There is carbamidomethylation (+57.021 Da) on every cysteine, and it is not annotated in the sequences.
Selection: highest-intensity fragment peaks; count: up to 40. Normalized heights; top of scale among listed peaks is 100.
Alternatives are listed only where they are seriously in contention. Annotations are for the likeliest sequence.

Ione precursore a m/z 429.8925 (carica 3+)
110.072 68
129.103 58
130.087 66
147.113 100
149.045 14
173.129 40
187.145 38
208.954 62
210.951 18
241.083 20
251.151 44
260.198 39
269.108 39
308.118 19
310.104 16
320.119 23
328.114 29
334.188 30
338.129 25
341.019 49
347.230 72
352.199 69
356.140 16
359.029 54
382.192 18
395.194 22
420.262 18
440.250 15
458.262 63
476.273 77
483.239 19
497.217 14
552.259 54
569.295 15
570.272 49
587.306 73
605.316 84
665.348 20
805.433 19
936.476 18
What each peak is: 147.11 [y1 +K], 260.20 [y2 +I], 347.23 [y3 +S], 476.27 [y4 +E], 605.32 [y5 +E], 805.43 [y7 +SL], 936.48 [y8 +M], 352.20 [b3 +TLH], 483.24 [b4 +M], 570.27 [b5 +S], 129.10 [y1-H2O], 130.09 [y1-NH3], 458.26 [y4-H2O], 587.31 [y5-H2O], 334.19 [b3-H2O], 552.26 [b5-H2O], 665.35 [b6-H2O], 187.15 [a2], 251.15 [int. LH], 269.11 [int. HM], 338.13 [int. HMS-H2O], 356.14 [int. HMS], 382.19 [int. LHM], 110.07 [imm. H]
Suggested sequence: TLHMSLEESIK
Match probability: 99%
Formula: C55H94N14O19S; Calculated mass: 1286.6540 Da; Precursor error: +1.3 ppm; Bonds covered: 8 of 10; Residues whose order the peaks leave open: T1-H3

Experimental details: Origin (species): Homo sapiens. Proteolytic enzyme: trypsin. The peptide ions were fragmented by HCD.